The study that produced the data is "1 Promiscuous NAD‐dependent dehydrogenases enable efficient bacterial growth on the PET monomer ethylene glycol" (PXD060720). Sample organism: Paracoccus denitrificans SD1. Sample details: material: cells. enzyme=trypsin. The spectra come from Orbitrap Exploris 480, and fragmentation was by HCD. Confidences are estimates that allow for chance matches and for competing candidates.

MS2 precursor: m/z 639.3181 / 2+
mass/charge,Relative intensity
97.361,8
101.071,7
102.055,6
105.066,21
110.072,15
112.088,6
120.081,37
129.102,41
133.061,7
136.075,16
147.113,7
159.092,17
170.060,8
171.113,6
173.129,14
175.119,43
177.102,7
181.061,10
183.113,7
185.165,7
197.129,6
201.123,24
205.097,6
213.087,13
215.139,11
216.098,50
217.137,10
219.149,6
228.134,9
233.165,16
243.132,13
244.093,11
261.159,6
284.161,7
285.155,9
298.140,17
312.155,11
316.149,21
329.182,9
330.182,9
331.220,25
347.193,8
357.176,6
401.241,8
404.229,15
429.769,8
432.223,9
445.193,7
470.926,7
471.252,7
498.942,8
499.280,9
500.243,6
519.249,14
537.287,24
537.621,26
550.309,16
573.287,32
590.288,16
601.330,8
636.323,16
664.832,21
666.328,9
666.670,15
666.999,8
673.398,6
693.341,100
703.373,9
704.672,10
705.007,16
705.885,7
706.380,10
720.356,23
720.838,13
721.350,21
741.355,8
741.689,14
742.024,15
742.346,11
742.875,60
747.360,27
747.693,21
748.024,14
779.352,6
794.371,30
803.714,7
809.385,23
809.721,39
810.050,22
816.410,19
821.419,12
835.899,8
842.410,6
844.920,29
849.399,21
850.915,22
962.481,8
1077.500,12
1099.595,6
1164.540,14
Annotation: {"y1": 147.113, "y3": 347.193, "y5": 573.287, "y6": 720.356, "y7": 849.399, "y8": 962.481, "y9": 1077.500, "y10": 1164.540, "b2": 201.123, "b3": 316.149, "y1-H2O": 129.102, "y3-H2O": 329.182, "b2-H2O": 183.113, "b3-H2O": 298.140, "a2": 173.129, "immonium E": 102.055, "immonium F": 120.081}
Suggested sequence: LSDIEFPEAEK
Confidence: 0.99
Mods: none; Share of listed intensity explained: 19%; Bond coverage: 8 of 10; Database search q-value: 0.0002; Organism: Paracoccus denitrificans; Stretches of unproven order: P7-E8, A9-E10